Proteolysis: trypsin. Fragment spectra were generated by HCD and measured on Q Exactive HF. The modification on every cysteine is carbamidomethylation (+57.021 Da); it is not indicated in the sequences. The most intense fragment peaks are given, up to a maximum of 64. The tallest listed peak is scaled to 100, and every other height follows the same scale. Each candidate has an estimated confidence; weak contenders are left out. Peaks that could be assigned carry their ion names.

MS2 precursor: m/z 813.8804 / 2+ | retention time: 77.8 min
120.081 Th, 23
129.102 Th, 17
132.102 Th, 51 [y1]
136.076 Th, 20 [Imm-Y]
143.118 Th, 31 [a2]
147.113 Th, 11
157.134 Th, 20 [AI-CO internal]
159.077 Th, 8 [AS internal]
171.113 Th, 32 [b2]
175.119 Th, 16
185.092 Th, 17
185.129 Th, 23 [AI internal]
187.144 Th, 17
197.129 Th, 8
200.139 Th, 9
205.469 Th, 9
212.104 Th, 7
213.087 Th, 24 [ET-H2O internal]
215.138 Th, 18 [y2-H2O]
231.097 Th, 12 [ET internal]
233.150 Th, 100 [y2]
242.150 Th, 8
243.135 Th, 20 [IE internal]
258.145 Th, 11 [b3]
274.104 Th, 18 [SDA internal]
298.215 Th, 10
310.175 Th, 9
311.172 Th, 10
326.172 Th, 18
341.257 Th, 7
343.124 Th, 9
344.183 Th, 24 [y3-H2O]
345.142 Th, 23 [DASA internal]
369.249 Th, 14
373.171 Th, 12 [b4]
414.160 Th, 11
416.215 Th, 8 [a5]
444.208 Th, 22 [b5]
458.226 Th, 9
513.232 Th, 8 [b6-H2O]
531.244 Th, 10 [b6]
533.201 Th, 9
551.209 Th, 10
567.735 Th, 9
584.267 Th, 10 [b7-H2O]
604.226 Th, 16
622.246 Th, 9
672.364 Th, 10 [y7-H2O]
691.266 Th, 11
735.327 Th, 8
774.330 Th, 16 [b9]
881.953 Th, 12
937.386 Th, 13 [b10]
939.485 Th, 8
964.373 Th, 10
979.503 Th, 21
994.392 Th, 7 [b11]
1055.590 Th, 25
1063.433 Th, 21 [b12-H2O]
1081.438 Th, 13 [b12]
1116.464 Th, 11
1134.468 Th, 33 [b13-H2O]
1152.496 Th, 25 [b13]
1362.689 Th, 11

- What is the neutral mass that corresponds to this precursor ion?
  Subtract 1.00728 from the m/z and multiply the result by 2: 1625.746 Da.

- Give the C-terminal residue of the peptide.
  That is leucine or isoleucine (L/I).

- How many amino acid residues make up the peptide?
  Length: 17 residues.

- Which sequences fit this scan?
  AVSDASAGDYGSAIETL
Confidence: confident, 99%
Alternatives: none found

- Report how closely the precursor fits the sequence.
  With a calculated m/z of 813.8783, the error comes to +2.6 ppm.

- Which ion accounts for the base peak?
  Ion y2 is the peak at m/z 233.150: the last 2 residues (TL), charge 1+.

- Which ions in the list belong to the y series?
  y1 and y2.

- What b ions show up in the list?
  b2, b3, b4, b5, b6, b9, b10, b11, b12 and b13.